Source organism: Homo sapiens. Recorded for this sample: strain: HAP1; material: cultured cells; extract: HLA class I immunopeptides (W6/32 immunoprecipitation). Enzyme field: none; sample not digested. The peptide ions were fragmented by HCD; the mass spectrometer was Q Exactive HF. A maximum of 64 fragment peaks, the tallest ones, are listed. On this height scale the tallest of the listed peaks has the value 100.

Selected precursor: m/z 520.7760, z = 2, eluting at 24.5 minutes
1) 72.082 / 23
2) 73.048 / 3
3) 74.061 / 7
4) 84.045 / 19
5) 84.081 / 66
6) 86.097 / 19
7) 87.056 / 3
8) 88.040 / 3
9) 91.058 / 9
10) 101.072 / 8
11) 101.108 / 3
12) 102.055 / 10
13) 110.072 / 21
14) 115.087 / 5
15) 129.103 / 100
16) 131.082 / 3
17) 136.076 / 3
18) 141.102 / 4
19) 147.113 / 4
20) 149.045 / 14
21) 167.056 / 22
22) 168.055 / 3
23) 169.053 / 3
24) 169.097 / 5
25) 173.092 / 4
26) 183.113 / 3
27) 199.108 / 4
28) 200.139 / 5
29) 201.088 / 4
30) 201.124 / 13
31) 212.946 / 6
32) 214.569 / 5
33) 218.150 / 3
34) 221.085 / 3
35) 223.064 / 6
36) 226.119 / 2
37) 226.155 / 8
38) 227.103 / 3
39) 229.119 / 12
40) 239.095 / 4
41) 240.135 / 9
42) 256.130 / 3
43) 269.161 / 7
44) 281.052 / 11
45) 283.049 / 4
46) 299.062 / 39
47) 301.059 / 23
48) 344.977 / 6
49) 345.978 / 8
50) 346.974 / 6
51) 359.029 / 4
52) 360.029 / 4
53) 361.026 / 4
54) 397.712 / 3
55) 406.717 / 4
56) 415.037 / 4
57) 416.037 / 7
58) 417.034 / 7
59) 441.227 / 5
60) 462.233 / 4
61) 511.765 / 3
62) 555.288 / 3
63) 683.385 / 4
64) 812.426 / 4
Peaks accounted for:
- Imm-V, 72.082
- Imm-T, 74.061
- Imm-E-18, 84.045
- Imm-K-17, 84.081
- Imm-L/I, 86.097
- Imm-N, 87.056
- Imm-K, 101.108
- Imm-E, 102.055
- Imm-H, 110.072
- a2, 201.124
- b2, 229.119
- y2, 269.161
- y7-18^2, 397.712
- y7^2, 406.717
- y8-18^2, 462.233
- precursor-18^2, 511.765
- y5, 555.288
- y6, 683.385
- y7, 812.426
ID: VEEKANTHL (prob. 0.70)
Precursor neutral mass: 1039.537 Da